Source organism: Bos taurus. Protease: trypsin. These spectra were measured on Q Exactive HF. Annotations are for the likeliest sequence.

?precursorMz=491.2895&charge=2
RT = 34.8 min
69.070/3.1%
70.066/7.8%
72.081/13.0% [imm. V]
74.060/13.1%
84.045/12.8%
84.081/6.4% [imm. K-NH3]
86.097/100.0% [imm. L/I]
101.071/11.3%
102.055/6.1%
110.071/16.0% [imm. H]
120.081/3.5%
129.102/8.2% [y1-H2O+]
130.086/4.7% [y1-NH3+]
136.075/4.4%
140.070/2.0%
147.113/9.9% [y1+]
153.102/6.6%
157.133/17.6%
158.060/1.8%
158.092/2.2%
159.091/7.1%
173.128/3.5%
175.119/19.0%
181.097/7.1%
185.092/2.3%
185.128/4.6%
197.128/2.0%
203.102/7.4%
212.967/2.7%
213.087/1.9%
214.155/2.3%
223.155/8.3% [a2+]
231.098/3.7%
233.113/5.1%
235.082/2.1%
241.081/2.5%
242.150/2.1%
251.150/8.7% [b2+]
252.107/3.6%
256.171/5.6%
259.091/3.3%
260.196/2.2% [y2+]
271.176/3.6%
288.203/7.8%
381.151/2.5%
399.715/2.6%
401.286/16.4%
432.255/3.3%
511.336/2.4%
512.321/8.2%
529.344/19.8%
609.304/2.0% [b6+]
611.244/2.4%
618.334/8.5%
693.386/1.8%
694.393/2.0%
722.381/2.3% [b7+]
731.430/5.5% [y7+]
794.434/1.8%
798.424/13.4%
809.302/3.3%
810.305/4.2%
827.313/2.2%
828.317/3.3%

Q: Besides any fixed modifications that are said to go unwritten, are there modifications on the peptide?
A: No.

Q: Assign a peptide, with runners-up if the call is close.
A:
  HLVGDSLIK | 95%
Looks chimeric with: TENHEESIQILR/3 at m/z 490.25, with 175.119 (y1+), 231.098 (b2+), 288.203 (y2+), 401.286 (y3+), 529.344 (y4+), 611.244 (b5+), 827.313 (b7+)